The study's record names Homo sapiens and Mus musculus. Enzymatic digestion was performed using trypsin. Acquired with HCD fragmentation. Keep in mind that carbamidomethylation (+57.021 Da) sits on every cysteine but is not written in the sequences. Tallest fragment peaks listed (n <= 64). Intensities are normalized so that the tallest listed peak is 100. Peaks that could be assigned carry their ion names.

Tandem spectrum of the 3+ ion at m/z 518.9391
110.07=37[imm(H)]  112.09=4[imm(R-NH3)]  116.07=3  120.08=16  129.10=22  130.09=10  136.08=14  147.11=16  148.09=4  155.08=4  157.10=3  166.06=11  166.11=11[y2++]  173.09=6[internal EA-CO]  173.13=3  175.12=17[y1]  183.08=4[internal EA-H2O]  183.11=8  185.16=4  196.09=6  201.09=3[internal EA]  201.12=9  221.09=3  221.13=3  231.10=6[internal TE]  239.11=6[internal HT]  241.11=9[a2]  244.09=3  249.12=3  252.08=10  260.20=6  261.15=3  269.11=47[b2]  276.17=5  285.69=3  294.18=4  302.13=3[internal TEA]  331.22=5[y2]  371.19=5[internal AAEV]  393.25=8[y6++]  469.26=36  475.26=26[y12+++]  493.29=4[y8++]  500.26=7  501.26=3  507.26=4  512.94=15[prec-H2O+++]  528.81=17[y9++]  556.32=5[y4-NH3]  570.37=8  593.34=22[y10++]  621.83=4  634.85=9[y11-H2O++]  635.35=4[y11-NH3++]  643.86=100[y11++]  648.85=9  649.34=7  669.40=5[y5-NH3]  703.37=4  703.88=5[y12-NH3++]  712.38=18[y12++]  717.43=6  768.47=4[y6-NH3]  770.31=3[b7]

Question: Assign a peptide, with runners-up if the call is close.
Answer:
#1 MHTEAAEVLLERR, probability 99%